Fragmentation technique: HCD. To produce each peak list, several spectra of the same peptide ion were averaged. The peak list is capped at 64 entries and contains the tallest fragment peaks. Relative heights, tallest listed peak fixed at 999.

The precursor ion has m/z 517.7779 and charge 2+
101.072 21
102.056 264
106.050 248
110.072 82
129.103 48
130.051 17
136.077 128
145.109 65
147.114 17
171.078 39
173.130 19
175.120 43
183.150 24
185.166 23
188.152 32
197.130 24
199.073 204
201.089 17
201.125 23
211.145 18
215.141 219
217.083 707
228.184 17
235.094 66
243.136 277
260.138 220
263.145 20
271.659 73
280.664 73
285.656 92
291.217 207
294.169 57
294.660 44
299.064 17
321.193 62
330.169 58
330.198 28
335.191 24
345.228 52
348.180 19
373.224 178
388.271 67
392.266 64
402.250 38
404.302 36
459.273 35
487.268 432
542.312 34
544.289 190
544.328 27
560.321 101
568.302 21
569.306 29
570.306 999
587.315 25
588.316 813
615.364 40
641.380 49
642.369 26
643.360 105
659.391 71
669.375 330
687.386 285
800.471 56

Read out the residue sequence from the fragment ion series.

The precursor at m/z 517.7779 with charge 2+ has a neutral mass of 1033.541 Da.

y ions read from the C-terminal end; the starting point is water plus a proton (19.018):
y1 106.050: +87.032 = S
y2 235.094: +129.044 = E
y3 348.180: +113.086 = L/I
Final y -> MH+: 686.37 = a gap, not read here

b series read N-terminus first; origin at a proton (1.007):
b1 260.138: +259.131 = D with the terminal +144.10
b2 373.224: +113.086 = L/I
b3 487.268: +114.044 = N
b4 588.316: +101.048 = T
b5 687.386: +99.070 = V
b6 800.471: +113.085 = L/I
Step from the last b ion to MH+ less water: 216.07 = perhaps D + T, or E + S (order unknown)

Peptide: [iTRAQ4plex]-DINTVLES | calculated mass: 1033.541 Da. Caveat: nothing in these steps tells L from I.

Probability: 99%
Fragment assignments: 570.306 -> b4-18, 588.316 -> b4, 217.083 -> y2-18, 487.268 -> b3, 669.375 -> b5-18, 687.386 -> b5, 243.136 -> internal LE, 102.056 -> immonium E, 106.050 -> y1, 260.138 -> b1, 215.141 -> internal LE-28, 373.224 -> b2, 560.321 -> a4, 659.391 -> a5, 235.094 -> y2, 145.109 -> intact tag, 330.169 -> y3-18, 800.471 -> b6, 345.228 -> a2, 459.273 -> a3, 201.125 -> internal TV, 348.180 -> y3, 173.130 -> internal TV-28